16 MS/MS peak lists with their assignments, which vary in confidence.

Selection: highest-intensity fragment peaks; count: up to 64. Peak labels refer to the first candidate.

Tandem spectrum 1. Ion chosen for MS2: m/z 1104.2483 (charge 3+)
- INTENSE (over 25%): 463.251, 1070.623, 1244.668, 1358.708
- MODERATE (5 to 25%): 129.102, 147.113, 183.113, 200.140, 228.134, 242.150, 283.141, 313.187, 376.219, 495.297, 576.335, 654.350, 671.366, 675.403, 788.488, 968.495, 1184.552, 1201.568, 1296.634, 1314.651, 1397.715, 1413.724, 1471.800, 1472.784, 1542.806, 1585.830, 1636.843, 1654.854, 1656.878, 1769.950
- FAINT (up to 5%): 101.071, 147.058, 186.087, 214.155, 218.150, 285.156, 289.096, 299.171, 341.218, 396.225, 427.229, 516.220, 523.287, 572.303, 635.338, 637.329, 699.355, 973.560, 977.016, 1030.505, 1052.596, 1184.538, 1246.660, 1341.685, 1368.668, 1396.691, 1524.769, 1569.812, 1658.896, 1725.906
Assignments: 147.113 = y1 +K | 218.150 = y2 +A | 376.219 = y4 +GT | 463.251 = y5 +S | 576.335 = y6 +I | 675.403 = y7 +V | 788.488 = y8 +I | 973.560 = y10 +GQ | 1070.623 = y11 +P | 1244.668 = y12 +C[+71.0371] | 1358.708 = y13 +N | 1471.800 = y14 +L | 1585.830 = y15 +N | 1656.878 = y16 +A | 1769.950 = y17 +L | 228.134 = b2 +QV | 572.303 = b5 +TDK | 671.366 = b6 +V | 1030.505 = b9 +TEE | 1201.568 = b11 +GN | 1314.651 = b12 +L | 1413.724 = b13 +V | 1654.854 = b15 +QL | 1725.906 = b16 +A | 977.016 = b18++ +NL | 129.102 = y1-H2O | 1341.685 = y13-NH3 | 654.350 = b6-NH3 | 1184.538 = b11-NH3 | 1296.634 = b12-H2O | 1396.691 = b13-NH3 | 1524.769 = b14-NH3 | 1636.843 = b15-H2O | 968.495 = b18-NH3++ | 101.071 = a1 | 200.140 = a2 | 186.087 = internal-AN | 214.155 = internal-QL-CO | 242.150 = internal-QL | 283.141 = internal-PGQ | 285.156 = internal-GNL | 289.096 = internal-NC[+71.0371] | 299.171 = internal-LAN | 313.187 = internal-QLA | 341.218 = internal-LVQ | 396.225 = internal-PGQI | 427.229 = internal-QLAN | 516.220 = internal-NLNC[+71.0371]
Ranked matches:
* QVTDKVTEEGNLVQLANLNC[+71.0371]PGQIVISGTAK | good, 90%
From protein: Malonyl CoA-acyl carrier protein transacylase (fabD, P71019) | Protein's organism: Bacillus subtilis | Neutral mass: 3309.723 Da

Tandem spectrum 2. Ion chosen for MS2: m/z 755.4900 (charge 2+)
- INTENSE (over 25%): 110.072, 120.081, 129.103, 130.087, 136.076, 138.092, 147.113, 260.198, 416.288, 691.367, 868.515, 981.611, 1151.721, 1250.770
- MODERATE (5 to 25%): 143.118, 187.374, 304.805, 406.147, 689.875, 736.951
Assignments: 147.113 = y1 +K | 260.198 = y2 +L | 416.288 = y4 +GV | 868.515 = b8 | 981.611 = b9 +I | 1151.721 = b11 +LG | 1250.770 = b12 +V | 129.103 = y1-H2O | 130.087 = y1-NH3
Ranked matches:
* RSLELVIGILGVLK | good, 90%
Modifications: none | Precursor error: +0.0 ppm | From protein: Surfactin synthase subunit 3 (srfAC, Q08787) | Protein's organism: Bacillus subtilis | Neutral mass: 1508.965 Da | Residues the ladder does not order: R1-G8

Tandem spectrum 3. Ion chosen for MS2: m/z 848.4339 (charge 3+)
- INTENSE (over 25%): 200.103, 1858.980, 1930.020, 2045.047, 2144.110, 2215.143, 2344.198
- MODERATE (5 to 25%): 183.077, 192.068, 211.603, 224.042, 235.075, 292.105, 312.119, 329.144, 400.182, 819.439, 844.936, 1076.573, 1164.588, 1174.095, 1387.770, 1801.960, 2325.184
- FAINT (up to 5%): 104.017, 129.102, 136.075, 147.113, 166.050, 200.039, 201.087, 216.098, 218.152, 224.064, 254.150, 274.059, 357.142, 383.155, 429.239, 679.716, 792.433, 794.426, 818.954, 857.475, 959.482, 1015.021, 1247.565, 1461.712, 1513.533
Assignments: 147.113 = y1 +K | 794.426 = y13++ | 844.936 = y14++ +T | 1801.960 = y15 +I | 1858.980 = y16 +G | 1930.020 = y17 +A | 2045.047 = y18 +D | 2144.110 = y19 +V | 2215.143 = y20 +A | 2344.198 = y21 +E | 200.103 = b2 +AQ | 329.144 = b3 +E | 400.182 = b4 +A | 129.102 = y1-H2O | 183.077 = b2-NH3 | 312.119 = b3-NH3 | 383.155 = b4-NH3 | 201.087 = internal-EA
Ranked matches:
* AQEAVDAGITC[+71.0371]LGENRDAELLRK | good, 90%
From protein: Pyridoxal phosphate homeostasis protein (ylmE, O31727) | Protein's organism: Bacillus subtilis | Neutral mass: 2542.280 Da

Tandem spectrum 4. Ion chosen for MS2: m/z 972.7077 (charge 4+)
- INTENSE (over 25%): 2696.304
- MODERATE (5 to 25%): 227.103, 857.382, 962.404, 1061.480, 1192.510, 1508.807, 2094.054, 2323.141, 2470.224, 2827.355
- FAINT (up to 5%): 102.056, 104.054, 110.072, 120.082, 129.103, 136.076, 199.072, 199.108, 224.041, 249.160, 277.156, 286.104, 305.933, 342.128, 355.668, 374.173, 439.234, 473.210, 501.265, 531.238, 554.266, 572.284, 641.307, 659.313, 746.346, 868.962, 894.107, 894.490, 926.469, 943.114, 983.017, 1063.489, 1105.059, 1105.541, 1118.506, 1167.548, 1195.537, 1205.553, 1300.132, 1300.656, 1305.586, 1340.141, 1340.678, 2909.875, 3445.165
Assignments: 439.234 = y3 +TYR | 554.266 = y4 +D | 894.490 = y7 +IKV | 1508.807 = y12 | 868.962 = y14++ +ID | 926.469 = y15++ +D | 983.017 = y16++ +I | 2094.054 = y17 +E | 1105.059 = y18++ +D | 2323.141 = y19 +N | 2470.224 = y20 +F | 1300.132 = y21++ +E | 2696.304 = y22 +P | 2827.355 = y23 +M | 943.114 = y23+++ | 473.210 = b4 | 572.284 = b5 +V | 659.313 = b6 +S | 962.404 = b8 +C[+71.0371]E | 1061.480 = b9 +V | 531.238 = b9++ | 1192.510 = b10 +M | 1340.141 = y22-NH3++ | 641.307 = b6-H2O | 199.108 = internal-PE-CO | 227.103 = internal-PE | 374.173 = internal-PEF | 102.056 = Imm-E | 104.054 = Imm-M | 110.072 = Imm-H | 120.082 = Imm-F | 136.076 = Imm-Y
Ranked matches:
* HTSFVSC[+71.0371]EVMPEFNDEIDIDIRTEDIKVDTYR | good, 90%
From protein: Peptide chain release factor 2 (prfB, P28367) | Protein's organism: Bacillus subtilis | Neutral mass: 3886.802 Da

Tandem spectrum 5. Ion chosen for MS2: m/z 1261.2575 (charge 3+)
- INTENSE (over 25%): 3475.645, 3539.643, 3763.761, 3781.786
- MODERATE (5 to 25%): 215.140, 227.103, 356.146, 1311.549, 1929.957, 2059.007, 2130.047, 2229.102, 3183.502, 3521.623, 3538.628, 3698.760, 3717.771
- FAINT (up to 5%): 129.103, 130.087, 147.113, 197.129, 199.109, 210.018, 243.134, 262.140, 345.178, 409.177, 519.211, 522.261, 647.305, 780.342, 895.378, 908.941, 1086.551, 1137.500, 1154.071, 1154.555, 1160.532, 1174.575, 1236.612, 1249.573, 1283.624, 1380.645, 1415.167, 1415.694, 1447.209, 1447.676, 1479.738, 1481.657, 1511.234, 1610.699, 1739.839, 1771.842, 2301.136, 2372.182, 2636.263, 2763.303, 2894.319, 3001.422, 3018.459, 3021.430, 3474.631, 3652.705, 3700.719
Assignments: 147.113 = y1 +K | 262.140 = y2 +D | 409.177 = y3 +M[+15.9949] | 522.261 = y4 +L | 780.342 = y6 +EE | 895.378 = y7 +D | 1137.500 = y9 +EL | 1311.549 = y10 +C[+71.0371] | 1481.657 = y12 +AV | 1610.699 = y13 +E | 1154.071 = y19++ | 2636.263 = y22 +AEE | 3021.430 = y25 +KEQ | 1511.234 = y25++ | 3539.643 = y29 | 3652.705 = y30 +I | 243.134 = b2 +EI | 2059.007 = b17 | 1086.551 = b18++ +I | 2301.136 = b19 +E | 2372.182 = b20 +A | 129.103 = y1-H2O | 130.087 = y1-NH3 | 345.178 = y3-CH4SO | 2130.047 = y18-CH4SO | 3475.645 = y29-CH4SO | 3521.623 = y29-H2O | 215.140 = a2 | 3781.786 = precursor | 199.109 = internal-PE-CO | 227.103 = internal-PE | 356.146 = internal-PEE | 519.211 = internal-PEEY | 647.305 = internal-PEEYK
Ranked matches:
* EIPEEYKEQAEELRNSLIEAVC[+71.0371]ELDEELM[+15.9949]DK | good, 90%
From protein: Elongation factor G (fusA, P80868) | Protein's organism: Bacillus subtilis | Neutral mass: 3780.751 Da

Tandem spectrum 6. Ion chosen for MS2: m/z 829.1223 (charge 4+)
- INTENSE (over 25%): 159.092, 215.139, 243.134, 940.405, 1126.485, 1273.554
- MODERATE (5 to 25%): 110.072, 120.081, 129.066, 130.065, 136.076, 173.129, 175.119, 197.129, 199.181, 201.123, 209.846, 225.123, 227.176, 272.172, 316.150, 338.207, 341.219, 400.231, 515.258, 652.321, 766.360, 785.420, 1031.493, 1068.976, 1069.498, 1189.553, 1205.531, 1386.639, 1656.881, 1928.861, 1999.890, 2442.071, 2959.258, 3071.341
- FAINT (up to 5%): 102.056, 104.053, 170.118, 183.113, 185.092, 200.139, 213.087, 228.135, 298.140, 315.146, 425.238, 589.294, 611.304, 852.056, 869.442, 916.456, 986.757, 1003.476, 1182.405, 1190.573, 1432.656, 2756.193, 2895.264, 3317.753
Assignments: 175.119 = y1 +R | 272.172 = y2 +P | 400.231 = y3 +Q | 515.258 = y4 +D | 652.321 = y5 +H | 766.360 = y6 +N | 940.405 = y7 +C[+71.0371] | 1126.485 = y8 +W | 1273.554 = y9 +F | 1386.639 = y10 +L | 1928.861 = y16 | 1999.890 = y17 +A | 1068.976 = y18++ +H | 2442.071 = y21 +TGM[+15.9949] | 2756.193 = y23 +WQ | 986.757 = y25+++ +SD | 3071.341 = y26 +L | 243.134 = b2 +EI | 225.123 = b2-H2O | 338.207 = b3-H2O | 425.238 = b4-H2O | 102.056 = a1 | 215.139 = a2 | 129.066 = internal-AG | 173.129 = internal-LS-CO | 183.113 = internal-LS-H2O | 199.181 = internal-IL-CO | 201.123 = internal-LS | 227.176 = internal-IL | 298.140 = internal-LSD-H2O | 315.146 = internal-WQ | 316.150 = internal-LSD | 104.053 = Imm-M | 110.072 = Imm-H | 120.081 = Imm-F | 159.092 = Imm-W
Ranked matches:
* EILSDWQTGM[+15.9949]HAGGGWNALFWC[+71.0371]NHDQPR | good, 90%
From protein: Trehalose-6-phosphate hydrolase (treA, P39795) | Protein's organism: Bacillus subtilis | Neutral mass: 3312.460 Da

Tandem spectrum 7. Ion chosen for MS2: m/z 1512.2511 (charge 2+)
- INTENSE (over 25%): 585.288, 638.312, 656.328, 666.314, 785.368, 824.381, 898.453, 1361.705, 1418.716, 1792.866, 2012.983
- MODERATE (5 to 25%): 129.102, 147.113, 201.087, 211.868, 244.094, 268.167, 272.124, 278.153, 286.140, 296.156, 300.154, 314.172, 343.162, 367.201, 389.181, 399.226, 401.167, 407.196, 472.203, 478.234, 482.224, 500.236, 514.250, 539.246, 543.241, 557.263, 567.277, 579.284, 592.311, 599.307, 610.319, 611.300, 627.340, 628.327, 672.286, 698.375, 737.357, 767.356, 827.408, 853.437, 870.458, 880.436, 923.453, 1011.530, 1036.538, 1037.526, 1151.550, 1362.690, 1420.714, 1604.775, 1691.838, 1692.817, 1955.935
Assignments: 147.113 = y1 +K | 278.153 = y2 +M | 407.196 = y3 +E | 478.234 = y4 +A | 579.284 = y5 +T | 666.314 = y6 +S | 737.357 = y7 +A | 824.381 = y8 +S | 923.453 = y9 +V | 1036.538 = y10 +L | 1151.550 = y11 +D | 1361.705 = y13 +PI | 1418.716 = y14 +G | 1604.775 = y15 +W | 1691.838 = y16 +S | 1792.866 = y17 +T | 1955.935 = y18 +Y | 2012.983 = y19 +G | 201.087 = b2 +EA | 314.172 = b3 +I | 500.236 = b5 +AD | 557.263 = b6 +G | 656.328 = b7 +V | 785.368 = b8 +E | 898.453 = b9 +L | 1011.530 = b10 +I | 129.102 = y1-H2O | 389.181 = y3-H2O | 296.156 = b3-H2O | 367.201 = b4-H2O | 482.224 = b5-H2O | 539.246 = b6-H2O | 638.312 = b7-H2O | 767.356 = b8-H2O | 880.436 = b9-H2O | 628.327 = a7 | 870.458 = a9 | 244.094 = internal-ADG | 268.167 = internal-GPI | 272.124 = internal-DGV | 286.140 = internal-GVE | 300.154 = internal-IAD | 343.162 = internal-ADGV | 399.226 = internal-GVEL | 401.167 = internal-DGVE
Ranked matches:
* EAIADGVELIGYTSWGPIDLVSASTAEMK | firm, 99%
Modifications: none | Precursor error: +1.0 ppm | From protein: Aryl-phospho-beta-D-glucosidase BglH (bglH, P40740) | Protein's organism: Bacillus subtilis | Neutral mass: 3022.488 Da | Residues the ladder does not order: E1-A2, A4-D5, P17-I18

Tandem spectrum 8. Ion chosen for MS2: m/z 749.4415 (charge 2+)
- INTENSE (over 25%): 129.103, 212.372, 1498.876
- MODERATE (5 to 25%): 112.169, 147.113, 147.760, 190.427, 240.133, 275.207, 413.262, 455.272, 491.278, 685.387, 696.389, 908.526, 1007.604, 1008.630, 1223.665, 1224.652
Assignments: 147.113 = y1 +K | 275.207 = y2 +K | 491.278 = y4 +SE | 696.389 = b6 | 908.526 = b8 +IV | 1007.604 = b9 +V | 1223.665 = b11 +SE | 129.103 = y1-H2O
Ranked matches:
* RTSHITIVVSEKK | good, 90%
Modifications: none | Precursor error: +0.6 ppm | From protein: Large ribosomal subunit protein uL22 (rplV, P42060) | Protein's organism: Bacillus subtilis | Neutral mass: 1496.868 Da | Residues the ladder does not order: R1-T6, I7-V8, S10-E11

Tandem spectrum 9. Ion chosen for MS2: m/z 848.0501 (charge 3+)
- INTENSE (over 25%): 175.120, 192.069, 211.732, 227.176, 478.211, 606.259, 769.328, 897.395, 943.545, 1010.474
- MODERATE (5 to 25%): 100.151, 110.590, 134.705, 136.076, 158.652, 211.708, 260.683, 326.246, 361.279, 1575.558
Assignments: 175.120 = y1 +R | 478.211 = y4 +GMD | 606.259 = y5 +Q | 769.328 = y6 +Y | 897.395 = y7 +Q | 1010.474 = y8 +L | 227.176 = b2 +IL | 326.246 = b3 +V | 136.076 = Imm-Y
Ranked matches:
* ILVMNEDGTMNENALQYQGMDR | good, 90%
Modifications: none | Precursor error: -0.5 ppm | From protein: Valine--tRNA ligase (valS, Q05873) | Protein's organism: Bacillus subtilis | Neutral mass: 2541.128 Da | Residues the ladder does not order: M4-A14, G19-D21

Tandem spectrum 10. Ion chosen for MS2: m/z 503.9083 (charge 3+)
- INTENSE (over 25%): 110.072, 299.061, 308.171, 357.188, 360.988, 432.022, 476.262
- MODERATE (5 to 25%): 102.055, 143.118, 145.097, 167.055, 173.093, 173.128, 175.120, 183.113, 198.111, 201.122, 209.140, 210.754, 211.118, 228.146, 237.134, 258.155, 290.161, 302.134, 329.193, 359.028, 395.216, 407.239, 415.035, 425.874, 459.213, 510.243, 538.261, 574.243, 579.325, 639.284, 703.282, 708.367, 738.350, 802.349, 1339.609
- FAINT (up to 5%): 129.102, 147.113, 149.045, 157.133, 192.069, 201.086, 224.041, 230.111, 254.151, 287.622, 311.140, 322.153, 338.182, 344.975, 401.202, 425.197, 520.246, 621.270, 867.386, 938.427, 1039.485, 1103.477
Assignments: 175.120 = y1 +R | 322.153 = y2 +M(ox) | 459.213 = y3 +H | 230.111 = y3++ | 574.243 = y4 +D | 287.622 = y4++ | 703.282 = y5 +E | 802.349 = y6 +V | 1103.477 = y9 +TAE | 1339.609 = y11 +HV | 308.171 = b3 +GLH | 407.239 = b4 +V | 579.325 = b6 +TA | 290.161 = b6++ | 708.367 = b7 +E | 258.155 = y2-CH4SO | 198.111 = y3-CH4SO++ | 510.243 = y4-CH4SO | 639.284 = y5-CH4SO | 738.350 = y6-CH4SO | 938.427 = y8-CH4SO | 1039.485 = y9-CH4SO | 395.216 = b8-H2O++ | 143.118 = a2 | 302.134 = internal-TAE | 338.182 = internal-HVT | 401.202 = internal-VTAE | 102.055 = Imm-E | 110.072 = Imm-H
Ranked matches:
* GLHVTAEVEDHM(ox)R | firm, 99%
Modifications: oxidation on M12 | Precursor error: -0.7 ppm | From protein: Alanine--tRNA ligase (alaS, O34526) | Protein's organism: Bacillus subtilis | Neutral mass: 1508.703 Da | Residues the ladder does not order: G1-L2, T5-A6

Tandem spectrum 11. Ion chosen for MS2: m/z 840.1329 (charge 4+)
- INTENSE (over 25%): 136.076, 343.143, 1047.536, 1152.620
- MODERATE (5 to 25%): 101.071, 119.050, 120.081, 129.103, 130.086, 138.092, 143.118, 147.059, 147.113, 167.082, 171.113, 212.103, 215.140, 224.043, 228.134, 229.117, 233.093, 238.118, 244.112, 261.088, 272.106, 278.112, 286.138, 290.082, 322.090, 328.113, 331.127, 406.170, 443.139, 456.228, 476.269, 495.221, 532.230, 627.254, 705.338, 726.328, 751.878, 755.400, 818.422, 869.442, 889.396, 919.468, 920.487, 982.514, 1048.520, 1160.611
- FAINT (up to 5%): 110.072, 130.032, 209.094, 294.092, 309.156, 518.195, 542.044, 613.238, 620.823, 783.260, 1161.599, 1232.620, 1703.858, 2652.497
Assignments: 147.113 = y1 +K | 476.269 = y4 +DTI | 705.338 = y6 +ND | 818.422 = y7 +I | 919.468 = y8 +T | 1047.536 = y10 +GA | 1160.611 = y11 +L | 751.878 = y14++ +PC[+71.0371]A | 171.113 = b2 +AV | 286.138 = b3 +D | 613.238 = b6 +PDD | 726.328 = b7 +I | 889.396 = b8 +Y | 129.103 = y1-H2O | 130.086 = y1-NH3 | 143.118 = a2 | 215.140 = internal-TI | 228.134 = internal-IN | 229.117 = internal-DI | 244.112 = internal-PC[+71.0371]-CO | 272.106 = internal-PC[+71.0371] | 290.082 = internal-DC[+71.0371] | 328.113 = internal-DPD | 343.143 = internal-APC[+71.0371] | 443.139 = internal-DPDD | 456.228 = internal-PC[+71.0371]AL | 101.071 = Imm-Q | 136.076 = Imm-Y
Ranked matches:
* AVDPDDIYSQDC[+71.0371]DIYAPC[+71.0371]ALGATINDDTIK | good, 90%
From protein: Leucine dehydrogenase (yqiT, P54531) | Protein's organism: Bacillus subtilis | Neutral mass: 3356.502 Da

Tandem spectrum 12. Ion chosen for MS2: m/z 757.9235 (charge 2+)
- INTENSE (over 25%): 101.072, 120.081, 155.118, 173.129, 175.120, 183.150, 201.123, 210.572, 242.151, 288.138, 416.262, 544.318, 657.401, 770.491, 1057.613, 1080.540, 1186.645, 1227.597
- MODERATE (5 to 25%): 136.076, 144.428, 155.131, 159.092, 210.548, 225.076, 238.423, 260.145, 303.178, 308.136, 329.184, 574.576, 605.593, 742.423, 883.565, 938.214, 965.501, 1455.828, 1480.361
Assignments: 175.120 = y1 +R | 303.178 = y2 +Q | 416.262 = y3 +L | 544.318 = y4 +Q | 657.401 = y5 +L | 770.491 = y6 +L | 883.565 = y7 +I | 1057.613 = y8 +C[+71.0371] | 1186.645 = y9 +E | 201.123 = b2 +SL | 329.184 = b3 +Q | 173.129 = a2 | 242.151 = internal-LQ | 260.145 = internal-C[+71.0371]I-CO | 288.138 = internal-C[+71.0371]I | 101.072 = Imm-Q
Ranked matches:
* SLQEC[+71.0371]ILLQLQR | good, 90%
From protein: RNA polymerase sigma-54 factor (sigL, P24219) | Protein's organism: Bacillus subtilis | Neutral mass: 1513.832 Da

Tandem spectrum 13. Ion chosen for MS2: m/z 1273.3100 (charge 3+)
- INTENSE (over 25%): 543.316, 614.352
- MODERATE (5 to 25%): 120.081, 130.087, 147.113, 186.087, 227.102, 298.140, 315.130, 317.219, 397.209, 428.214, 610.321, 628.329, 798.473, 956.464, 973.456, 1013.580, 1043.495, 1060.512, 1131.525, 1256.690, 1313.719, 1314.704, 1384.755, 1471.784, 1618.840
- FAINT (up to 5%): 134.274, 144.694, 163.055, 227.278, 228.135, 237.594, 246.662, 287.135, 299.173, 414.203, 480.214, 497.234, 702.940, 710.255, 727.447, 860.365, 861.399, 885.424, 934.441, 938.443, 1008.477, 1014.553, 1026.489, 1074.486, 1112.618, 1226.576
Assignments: 147.113 = y1 +K | 317.219 = y3 +AV | 543.316 = y5 +PE | 614.352 = y6 +A | 727.447 = y7 +L | 798.473 = y8 +A | 1013.580 = y10 +SQ | 1112.618 = y11 +V | 1256.690 = y13 +GS | 1313.719 = y14 +G | 1384.755 = y15 +A | 1471.784 = y16 +S | 1618.840 = y17 +F | 186.087 = b2 +GQ | 315.130 = b3 +E | 428.214 = b4 +L | 628.329 = b6 +TV | 885.424 = b8 +QE | 956.464 = b9 +A | 1043.495 = b10 +S | 130.087 = y1-NH3 | 610.321 = b6-H2O | 938.443 = b9-H2O | 1026.489 = b10-NH3 | 287.135 = a3 | 227.102 = internal-PE | 228.135 = internal-VQ | 298.140 = internal-APE | 299.173 = internal-NIA | 397.209 = internal-PEAV | 120.081 = Imm-F
Ranked matches:
* GQELTVQEASPESFEGVNIALFSAGGSVSQALAPEAVK | firm, 99%
Modifications: none | Precursor error: +0.6 ppm | From protein: Aspartate-semialdehyde dehydrogenase (asd, Q04797) | Protein's organism: Bacillus subtilis | Neutral mass: 3816.908 Da | Residues the ladder does not order: G1-Q2, T5-V6, Q7-E8, P11-L21, G26-S27, S29-Q30, P34-E35, A36-V37

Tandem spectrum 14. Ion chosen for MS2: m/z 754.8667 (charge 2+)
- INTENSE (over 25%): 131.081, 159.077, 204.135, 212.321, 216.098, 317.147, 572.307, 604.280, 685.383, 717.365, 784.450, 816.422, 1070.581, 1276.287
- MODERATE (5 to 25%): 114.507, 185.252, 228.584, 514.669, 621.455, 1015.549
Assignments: 204.135 = y2 +GK | 816.422 = b8
Ranked matches:
* AEIAMKTADGTTDGK | speculative, 25%
Neutral mass: 1507.719 Da

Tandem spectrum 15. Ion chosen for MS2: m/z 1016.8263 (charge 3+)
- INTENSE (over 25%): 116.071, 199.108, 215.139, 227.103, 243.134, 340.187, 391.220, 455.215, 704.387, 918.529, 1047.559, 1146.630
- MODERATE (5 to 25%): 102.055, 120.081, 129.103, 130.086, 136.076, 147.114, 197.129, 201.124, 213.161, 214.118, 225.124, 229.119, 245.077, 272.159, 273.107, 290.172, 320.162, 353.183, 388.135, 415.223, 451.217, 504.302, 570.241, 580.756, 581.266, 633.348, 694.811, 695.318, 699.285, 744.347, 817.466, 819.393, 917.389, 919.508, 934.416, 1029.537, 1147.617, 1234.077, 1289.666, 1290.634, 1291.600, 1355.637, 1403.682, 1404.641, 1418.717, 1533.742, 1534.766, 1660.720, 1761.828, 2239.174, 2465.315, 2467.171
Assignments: -
Ranked matches: none found
Neutral mass: 3047.457 Da

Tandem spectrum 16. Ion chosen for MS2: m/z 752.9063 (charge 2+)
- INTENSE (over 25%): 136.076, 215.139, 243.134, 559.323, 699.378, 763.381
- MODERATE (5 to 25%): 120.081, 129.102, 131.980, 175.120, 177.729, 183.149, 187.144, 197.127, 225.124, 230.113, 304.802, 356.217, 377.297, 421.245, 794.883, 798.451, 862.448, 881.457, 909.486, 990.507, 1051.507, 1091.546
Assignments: -
Ranked matches: unknown
Neutral mass: 1503.798 Da

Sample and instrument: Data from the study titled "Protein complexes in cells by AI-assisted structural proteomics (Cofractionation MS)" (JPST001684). Species sampled: Bacillus subtilis subsp. subtilis str. 168. Proteolytic enzyme: trypsin. The spectra were recorded on Q Exactive.